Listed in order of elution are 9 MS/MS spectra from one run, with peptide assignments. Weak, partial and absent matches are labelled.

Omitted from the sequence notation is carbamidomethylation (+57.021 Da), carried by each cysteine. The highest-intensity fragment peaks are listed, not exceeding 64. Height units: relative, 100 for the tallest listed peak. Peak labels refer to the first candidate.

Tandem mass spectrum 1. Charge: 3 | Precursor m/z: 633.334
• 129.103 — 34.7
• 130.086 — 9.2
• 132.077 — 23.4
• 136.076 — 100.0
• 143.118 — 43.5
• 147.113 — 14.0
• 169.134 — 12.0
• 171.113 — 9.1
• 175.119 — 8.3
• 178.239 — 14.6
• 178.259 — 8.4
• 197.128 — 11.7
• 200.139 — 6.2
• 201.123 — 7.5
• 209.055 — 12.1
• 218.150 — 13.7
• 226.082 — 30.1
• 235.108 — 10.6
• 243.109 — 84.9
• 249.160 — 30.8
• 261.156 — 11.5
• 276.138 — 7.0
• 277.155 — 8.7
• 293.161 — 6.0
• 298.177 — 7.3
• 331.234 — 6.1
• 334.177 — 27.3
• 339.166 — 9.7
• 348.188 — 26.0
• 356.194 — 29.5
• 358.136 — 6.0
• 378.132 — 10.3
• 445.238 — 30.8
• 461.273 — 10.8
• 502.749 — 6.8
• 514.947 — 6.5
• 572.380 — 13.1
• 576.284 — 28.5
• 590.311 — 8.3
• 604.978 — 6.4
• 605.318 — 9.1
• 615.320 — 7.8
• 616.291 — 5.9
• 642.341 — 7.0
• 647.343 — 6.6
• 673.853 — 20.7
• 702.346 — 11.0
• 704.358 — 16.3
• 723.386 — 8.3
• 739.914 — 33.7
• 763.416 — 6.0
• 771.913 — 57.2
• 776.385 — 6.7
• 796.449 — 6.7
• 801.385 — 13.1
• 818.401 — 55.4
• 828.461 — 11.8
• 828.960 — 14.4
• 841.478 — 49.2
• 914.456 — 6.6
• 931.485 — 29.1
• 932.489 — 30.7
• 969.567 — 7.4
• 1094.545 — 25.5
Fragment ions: {"y1-H2O": 129.103, "y1-NH3": 130.086, "y1": 147.113, "y2-H2O": 200.139, "y2-NH3": 201.123, "y2": 218.150, "b2-NH3": 226.082, "b2": 243.109, "int(PVT)": 298.177, "y3": 331.234, "b3-NH3": 339.166, "b3": 356.194, "int(TEM[+15.9949])": 378.132, "y15^3": 514.947, "y6": 572.380, "y13^2": 673.853, "int(PVTEM[+15.9949]K)": 702.346, "y14^2": 723.386, "y15-CH4SO^2": 739.914, "y15^2": 771.913, "y16^2": 828.461, "y16^2 iso1": 828.960, "y9": 841.478, "y10": 969.567}
Sequence: NQLPVTEM[+15.9949]KPGDIGAIAK - good, 90%

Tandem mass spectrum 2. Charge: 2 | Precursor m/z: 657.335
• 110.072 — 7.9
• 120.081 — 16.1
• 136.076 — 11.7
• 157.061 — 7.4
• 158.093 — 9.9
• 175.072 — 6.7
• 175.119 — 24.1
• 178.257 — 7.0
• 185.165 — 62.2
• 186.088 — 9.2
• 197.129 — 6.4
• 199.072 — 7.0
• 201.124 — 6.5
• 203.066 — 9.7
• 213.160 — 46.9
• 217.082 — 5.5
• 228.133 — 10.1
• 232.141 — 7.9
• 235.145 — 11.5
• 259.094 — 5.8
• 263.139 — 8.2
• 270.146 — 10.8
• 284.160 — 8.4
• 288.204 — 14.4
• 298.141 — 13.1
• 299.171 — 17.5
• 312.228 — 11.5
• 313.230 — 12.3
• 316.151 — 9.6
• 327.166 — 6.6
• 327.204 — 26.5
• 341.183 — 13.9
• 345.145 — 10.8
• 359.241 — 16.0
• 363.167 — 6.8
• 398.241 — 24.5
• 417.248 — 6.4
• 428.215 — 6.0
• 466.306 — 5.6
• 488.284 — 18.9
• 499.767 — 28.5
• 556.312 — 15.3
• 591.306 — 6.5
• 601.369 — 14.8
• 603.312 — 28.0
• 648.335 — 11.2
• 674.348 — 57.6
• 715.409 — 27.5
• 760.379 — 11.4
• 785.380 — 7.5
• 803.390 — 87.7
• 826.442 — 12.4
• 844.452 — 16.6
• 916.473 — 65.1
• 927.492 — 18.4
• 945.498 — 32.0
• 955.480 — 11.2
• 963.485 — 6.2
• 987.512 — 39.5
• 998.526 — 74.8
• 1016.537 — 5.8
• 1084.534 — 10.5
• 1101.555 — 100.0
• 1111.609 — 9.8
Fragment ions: {"y1-NH3": 158.093, "a2": 175.072, "y1": 175.119, "b2": 203.066, "y2": 288.204, "b3-H2O": 298.141, "b3": 316.151, "y3": 359.241, "int(NLEA)": 428.215, "y4": 488.284, "y9^2": 499.767, "y10^2": 556.312, "y5": 601.369, "parent-H2O^2": 648.335, "y6": 715.409, "y7-H2O": 826.442, "y7": 844.452, "y8": 927.492, "y9": 998.526, "y10": 1111.609}
Sequence: SDLAT[-18.0106]ENLEALR - fair, 75%; else SDLATE[-18.0106]NLEALR - speculative, 10%; else anything else - speculative, 15%
The fragments leave the site open.

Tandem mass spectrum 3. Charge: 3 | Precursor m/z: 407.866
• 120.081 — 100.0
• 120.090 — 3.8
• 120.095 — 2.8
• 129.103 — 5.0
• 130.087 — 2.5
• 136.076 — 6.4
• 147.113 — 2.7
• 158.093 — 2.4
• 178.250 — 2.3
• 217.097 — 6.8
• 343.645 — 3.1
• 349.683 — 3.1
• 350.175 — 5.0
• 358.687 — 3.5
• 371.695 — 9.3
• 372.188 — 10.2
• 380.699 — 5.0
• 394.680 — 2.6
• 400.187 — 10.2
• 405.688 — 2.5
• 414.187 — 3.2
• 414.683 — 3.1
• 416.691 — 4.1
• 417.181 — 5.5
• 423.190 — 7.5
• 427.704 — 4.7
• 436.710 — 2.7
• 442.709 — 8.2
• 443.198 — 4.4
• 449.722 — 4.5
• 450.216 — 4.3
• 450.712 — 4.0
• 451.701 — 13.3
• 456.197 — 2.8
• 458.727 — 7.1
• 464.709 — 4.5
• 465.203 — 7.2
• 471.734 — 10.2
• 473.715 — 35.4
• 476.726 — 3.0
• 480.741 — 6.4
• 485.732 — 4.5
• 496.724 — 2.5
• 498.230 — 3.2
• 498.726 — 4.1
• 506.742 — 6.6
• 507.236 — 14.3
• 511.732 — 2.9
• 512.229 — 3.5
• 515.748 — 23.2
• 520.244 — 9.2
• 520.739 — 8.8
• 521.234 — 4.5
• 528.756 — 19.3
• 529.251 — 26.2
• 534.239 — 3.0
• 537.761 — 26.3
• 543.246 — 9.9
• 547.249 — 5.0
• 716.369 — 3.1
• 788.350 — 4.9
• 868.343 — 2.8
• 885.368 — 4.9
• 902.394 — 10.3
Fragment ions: -
Sequence: no peptide assigned

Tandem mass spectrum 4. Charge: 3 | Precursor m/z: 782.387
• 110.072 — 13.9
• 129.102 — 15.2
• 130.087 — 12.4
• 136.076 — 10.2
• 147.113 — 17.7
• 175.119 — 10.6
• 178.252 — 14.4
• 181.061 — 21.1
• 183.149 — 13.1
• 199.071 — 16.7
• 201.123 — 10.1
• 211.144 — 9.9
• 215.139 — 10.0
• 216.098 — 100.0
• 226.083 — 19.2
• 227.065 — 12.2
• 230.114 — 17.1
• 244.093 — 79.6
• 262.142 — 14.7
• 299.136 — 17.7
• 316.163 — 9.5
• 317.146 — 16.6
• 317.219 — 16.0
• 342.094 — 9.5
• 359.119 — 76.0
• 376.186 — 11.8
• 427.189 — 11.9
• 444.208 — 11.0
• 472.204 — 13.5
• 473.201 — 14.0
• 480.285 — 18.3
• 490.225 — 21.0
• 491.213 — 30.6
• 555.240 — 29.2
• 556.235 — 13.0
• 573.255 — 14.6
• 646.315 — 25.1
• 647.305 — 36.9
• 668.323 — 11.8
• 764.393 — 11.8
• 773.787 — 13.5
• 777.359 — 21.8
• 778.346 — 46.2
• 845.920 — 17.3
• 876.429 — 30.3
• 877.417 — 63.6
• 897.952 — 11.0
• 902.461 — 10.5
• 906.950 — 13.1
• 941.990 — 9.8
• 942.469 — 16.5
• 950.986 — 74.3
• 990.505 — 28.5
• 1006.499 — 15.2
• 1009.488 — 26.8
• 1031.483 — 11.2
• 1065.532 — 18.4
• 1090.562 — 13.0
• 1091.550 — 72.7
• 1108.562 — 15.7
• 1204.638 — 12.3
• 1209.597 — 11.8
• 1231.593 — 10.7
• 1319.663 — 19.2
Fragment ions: {"y1-H2O": 129.102, "y1-NH3": 130.087, "imm. Y": 136.076, "y1": 147.113, "b2-NH3": 199.071, "b2": 216.098, "b3-H2O": 299.136, "b3": 317.146, "y3": 317.219, "b4-H2O": 427.189, "y4": 480.285, "y16^2": 845.920, "y17^2": 902.461, "y18-H2O^2": 941.990, "y18-NH3^2": 942.469, "y18^2": 950.986, "y19-NH3^2": 1006.499, "y9": 1031.483, "y20^2": 1065.532, "y11": 1231.593}
Sequence: SQTQPLGSTTLTVGNTQEYGLK + a sodium ion in place of a proton (+21.982 Da) (site open) - good, 90%

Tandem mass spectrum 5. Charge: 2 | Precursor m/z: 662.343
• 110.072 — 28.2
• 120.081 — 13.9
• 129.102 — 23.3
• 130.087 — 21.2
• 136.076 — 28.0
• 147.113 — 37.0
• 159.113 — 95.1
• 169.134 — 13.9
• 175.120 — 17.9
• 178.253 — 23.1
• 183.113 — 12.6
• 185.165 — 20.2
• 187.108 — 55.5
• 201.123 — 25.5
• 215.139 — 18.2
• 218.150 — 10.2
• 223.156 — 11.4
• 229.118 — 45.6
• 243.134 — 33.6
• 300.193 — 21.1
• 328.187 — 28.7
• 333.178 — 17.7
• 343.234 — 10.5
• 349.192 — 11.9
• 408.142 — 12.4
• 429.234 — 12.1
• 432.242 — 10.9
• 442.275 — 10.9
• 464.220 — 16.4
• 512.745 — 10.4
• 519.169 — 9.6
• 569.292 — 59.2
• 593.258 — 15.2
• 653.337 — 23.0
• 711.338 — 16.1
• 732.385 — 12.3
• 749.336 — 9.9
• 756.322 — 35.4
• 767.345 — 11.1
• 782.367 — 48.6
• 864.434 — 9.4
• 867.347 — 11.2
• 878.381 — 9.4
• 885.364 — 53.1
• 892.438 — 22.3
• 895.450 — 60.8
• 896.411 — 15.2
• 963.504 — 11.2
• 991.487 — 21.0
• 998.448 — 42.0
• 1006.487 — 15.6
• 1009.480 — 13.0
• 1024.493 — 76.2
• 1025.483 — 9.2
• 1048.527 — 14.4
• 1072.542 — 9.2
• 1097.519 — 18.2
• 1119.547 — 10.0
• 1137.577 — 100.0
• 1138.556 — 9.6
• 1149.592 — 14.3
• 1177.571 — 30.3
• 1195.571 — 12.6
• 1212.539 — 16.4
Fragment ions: {"y1-H2O": 129.102, "y1-NH3": 130.087, "y1": 147.113, "a2": 159.113, "b2": 187.108, "int(LE-CO)": 215.139, "int(LE)": 243.134, "b3": 300.193, "y3": 333.178, "b4": 429.234, "y4": 432.242, "y9^2": 512.745, "y10^2": 569.292, "parent-H2O^2": 653.337, "y7": 782.367, "b8": 892.438, "y8": 895.450, "y9-H2O": 1006.487, "y9": 1024.493, "b10": 1048.527, "y10": 1137.577, "b11": 1177.571}
Sequence: SVLELAQEVGEK + a sodium ion in place of a proton (+21.982 Da) (site open) - good, 90%

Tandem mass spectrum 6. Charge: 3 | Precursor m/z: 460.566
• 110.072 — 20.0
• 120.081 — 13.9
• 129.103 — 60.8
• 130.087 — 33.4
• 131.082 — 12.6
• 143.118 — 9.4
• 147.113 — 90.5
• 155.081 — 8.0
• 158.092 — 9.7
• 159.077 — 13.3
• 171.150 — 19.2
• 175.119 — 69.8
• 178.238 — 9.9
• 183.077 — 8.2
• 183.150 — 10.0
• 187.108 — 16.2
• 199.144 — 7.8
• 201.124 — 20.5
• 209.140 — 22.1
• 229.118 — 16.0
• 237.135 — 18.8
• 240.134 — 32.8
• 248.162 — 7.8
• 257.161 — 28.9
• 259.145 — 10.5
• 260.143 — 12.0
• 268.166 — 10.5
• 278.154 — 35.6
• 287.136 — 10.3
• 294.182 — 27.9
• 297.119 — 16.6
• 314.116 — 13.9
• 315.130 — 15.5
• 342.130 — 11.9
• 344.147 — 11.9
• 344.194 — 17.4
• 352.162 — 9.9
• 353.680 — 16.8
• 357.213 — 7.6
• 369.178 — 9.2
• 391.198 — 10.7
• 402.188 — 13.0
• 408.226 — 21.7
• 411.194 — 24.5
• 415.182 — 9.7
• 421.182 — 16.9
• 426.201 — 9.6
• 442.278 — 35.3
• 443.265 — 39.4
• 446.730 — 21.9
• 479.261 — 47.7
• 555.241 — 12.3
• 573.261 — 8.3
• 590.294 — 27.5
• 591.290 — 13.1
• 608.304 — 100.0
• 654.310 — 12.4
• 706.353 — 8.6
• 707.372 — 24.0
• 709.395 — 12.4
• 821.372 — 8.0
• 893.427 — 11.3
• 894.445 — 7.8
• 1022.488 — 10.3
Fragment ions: {"imm. F": 120.081, "y1-H2O": 129.103, "y1-NH3": 130.087, "a2": 131.082, "y1": 147.113, "b2": 159.077, "y4^2": 240.134, "y2": 294.182, "int(EAN-H2O)": 297.119, "int(EAN)": 315.130, "int(VED)": 344.147, "b4": 357.213, "y3-NH3": 391.198, "y3": 408.226, "int(VEDA)": 415.182, "y4": 479.261, "y5-H2O": 590.294, "y5": 608.304, "b7-H2O": 654.310, "y6": 707.372, "y9": 1022.488}
Sequence: GTVVEDAVEANFK picked at isotope +1 - firm, 99%

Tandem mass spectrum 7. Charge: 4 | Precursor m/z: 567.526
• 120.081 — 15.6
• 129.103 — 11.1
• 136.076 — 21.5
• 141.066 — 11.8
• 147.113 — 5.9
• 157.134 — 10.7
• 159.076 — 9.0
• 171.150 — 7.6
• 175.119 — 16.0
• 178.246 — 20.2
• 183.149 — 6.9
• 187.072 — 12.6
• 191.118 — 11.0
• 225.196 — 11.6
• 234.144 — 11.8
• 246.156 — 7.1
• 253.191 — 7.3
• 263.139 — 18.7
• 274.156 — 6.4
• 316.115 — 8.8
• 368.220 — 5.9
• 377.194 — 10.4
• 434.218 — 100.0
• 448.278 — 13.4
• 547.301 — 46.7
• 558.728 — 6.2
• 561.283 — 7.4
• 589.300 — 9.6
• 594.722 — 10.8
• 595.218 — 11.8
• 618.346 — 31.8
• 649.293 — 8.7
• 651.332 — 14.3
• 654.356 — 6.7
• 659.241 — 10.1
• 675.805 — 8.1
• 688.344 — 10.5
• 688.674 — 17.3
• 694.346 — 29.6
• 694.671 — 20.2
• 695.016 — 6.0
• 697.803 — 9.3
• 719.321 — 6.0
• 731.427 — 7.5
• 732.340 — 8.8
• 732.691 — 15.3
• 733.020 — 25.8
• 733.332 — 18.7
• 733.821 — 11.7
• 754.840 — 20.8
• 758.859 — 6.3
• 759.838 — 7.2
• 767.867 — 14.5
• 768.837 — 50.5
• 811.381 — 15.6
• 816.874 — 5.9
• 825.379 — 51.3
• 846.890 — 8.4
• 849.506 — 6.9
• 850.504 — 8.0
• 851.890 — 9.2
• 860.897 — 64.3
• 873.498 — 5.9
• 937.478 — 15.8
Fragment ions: {"a2": 159.076, "y1": 175.119, "b2": 187.072, "y2": 246.156, "y5^2": 274.156, "b3": 316.115, "y3": 377.194, "y4": 434.218, "y5": 547.301, "y17^3": 589.300, "y6": 618.346, "y13^2": 649.293, "y18^3": 651.332, "y19^3": 694.346, "b12^2": 697.803, "y7": 731.427, "y20^3": 732.691, "y20^3 iso1": 733.020, "b14-H2O^2": 759.838, "b14^2": 768.837, "b15-NH3^2": 816.874, "b15^2": 825.379, "b16-H2O^2": 851.890, "b16^2": 860.897, "y9": 873.498}
Sequence: ADEWVQLKPSSDAALALGMAR plus a calcium ion in place of two protons (+37.947 Da), site not determined - good, 90%

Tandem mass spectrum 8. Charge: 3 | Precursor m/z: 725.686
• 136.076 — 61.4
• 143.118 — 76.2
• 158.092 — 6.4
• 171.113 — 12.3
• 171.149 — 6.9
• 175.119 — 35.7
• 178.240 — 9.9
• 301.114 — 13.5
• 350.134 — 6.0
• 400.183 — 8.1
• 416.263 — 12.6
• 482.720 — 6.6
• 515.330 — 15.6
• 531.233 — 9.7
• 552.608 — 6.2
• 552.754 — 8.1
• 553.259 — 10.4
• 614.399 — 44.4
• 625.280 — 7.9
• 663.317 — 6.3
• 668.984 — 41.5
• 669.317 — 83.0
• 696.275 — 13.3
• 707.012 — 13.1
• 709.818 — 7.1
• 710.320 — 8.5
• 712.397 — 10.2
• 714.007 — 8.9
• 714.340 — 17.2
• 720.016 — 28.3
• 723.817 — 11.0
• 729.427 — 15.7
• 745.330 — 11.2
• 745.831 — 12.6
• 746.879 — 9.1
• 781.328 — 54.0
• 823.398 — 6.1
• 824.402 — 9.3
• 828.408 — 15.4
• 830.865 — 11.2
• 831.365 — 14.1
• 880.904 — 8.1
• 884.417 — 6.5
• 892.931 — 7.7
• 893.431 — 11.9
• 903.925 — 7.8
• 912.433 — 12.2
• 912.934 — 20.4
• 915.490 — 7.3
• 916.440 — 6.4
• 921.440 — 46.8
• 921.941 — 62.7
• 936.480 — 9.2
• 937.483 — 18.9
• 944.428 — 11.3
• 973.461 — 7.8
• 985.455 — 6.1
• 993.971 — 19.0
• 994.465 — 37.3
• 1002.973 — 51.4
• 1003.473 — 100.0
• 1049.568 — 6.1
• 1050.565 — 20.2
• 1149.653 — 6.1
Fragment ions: -
Sequence: unknown

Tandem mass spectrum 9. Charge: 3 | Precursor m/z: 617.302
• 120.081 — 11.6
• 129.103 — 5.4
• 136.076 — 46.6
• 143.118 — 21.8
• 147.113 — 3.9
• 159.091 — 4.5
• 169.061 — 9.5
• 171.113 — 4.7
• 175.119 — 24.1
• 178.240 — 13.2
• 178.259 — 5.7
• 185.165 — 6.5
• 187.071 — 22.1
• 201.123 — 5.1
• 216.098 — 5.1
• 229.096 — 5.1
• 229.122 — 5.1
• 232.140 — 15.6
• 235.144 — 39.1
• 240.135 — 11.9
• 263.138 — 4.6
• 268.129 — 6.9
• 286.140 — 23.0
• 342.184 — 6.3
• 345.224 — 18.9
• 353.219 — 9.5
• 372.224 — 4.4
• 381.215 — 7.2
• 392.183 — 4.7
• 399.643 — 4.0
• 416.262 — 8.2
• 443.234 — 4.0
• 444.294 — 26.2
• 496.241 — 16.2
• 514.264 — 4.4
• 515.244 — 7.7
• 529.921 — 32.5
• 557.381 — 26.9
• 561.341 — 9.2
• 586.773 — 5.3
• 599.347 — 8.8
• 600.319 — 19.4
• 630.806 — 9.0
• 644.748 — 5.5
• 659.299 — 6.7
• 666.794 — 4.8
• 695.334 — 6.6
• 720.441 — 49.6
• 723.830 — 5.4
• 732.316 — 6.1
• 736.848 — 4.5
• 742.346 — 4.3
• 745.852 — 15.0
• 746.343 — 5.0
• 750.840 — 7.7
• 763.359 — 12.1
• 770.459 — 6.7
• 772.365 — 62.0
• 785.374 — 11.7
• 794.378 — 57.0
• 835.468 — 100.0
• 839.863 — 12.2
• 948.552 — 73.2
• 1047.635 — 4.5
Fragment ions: {"imm. F": 120.081, "imm. Y": 136.076, "y1": 175.119, "a2": 235.144, "b2": 263.138, "b3-H2O": 342.184, "y3": 416.262, "b4-H2O": 443.234, "y13^3": 529.921, "y9-NH3^2": 586.773, "y10^2": 630.806, "y11^2": 695.334, "y12-H2O^2": 736.848, "y12^2": 745.852, "y13-H2O^2": 785.374, "y13^2": 794.378}
Sequence: YVPTEANFIFVDIQR plus a potassium ion in place of a proton (+37.956 Da), site not determined - tentative, 40%; else anything else - tentative, 60%

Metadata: Species sampled: Moorella thermoacetica ATCC 39073. Proteins extracted with 1% SDS and 8 M urea, sonicated, trypsin digested, C18 spin column cleanup; EASY-nano-LC 1200 coupled to Orbitrap Fusion Lumos, DDA, label-free. Sample details: strain: ATCC 39073. Enzyme: trypsin. The instrument was Orbitrap Fusion Lumos, and the fragmentation method was HCD.